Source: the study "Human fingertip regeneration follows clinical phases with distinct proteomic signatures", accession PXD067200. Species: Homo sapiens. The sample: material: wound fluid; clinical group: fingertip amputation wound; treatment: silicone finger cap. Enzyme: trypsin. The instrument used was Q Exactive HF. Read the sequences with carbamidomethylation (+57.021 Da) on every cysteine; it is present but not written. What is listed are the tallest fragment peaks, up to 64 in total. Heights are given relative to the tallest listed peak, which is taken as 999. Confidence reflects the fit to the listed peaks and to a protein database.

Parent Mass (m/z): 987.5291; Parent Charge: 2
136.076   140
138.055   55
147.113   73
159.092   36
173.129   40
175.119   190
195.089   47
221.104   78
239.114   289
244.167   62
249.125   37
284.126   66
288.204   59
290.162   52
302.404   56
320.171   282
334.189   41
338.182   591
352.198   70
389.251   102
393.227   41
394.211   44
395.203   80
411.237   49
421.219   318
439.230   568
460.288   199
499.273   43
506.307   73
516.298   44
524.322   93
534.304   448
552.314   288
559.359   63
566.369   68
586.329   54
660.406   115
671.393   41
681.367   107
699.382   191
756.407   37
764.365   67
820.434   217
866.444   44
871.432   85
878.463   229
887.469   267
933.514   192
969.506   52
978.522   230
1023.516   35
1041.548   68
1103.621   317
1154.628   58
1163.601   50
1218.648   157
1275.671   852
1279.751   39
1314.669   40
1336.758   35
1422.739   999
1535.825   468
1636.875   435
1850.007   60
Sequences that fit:
* SLHTLFGDK[Acetyl]LCTVATLR	fairly confident
Modifications: acetylation on K9
Calculated mass: 1973.0404 Da
Error: +1.6 ppm
Backbone bonds with an ion: 15 of 16
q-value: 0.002
Protein: Albumin (ALB, P02768)
Protein's organism: Homo sapiens
Annotation: 175.119 = y1, 288.204 = y2, 389.251 = y3, 460.288 = y4, 559.359 = y5, 660.406 = y6, 820.434 = y7, 933.514 = y8, 1103.621 = y9, 1218.648 = y10, 1275.671 = y11, 1422.739 = y12, 1535.825 = y13, 1636.875 = y14, 887.469 = y15++, 338.182 = b3, 439.230 = b4, 552.314 = b5, 699.382 = b6, 756.407 = b7, 871.432 = b8, 1154.628 = b10, 878.463 = y15-H2O++, 320.171 = b3-H2O, 421.219 = b4-H2O, 534.304 = b5-H2O, 681.367 = b6-H2O, 1023.516 = b9-H2O, 173.129 = a2, 411.237 = a4, 524.322 = a5, 978.522 = precursor-H2O++, 221.104 = internal-HT-H2O, 239.114 = internal-HT, 334.189 = internal-LHT-H2O, 352.198 = internal-LHT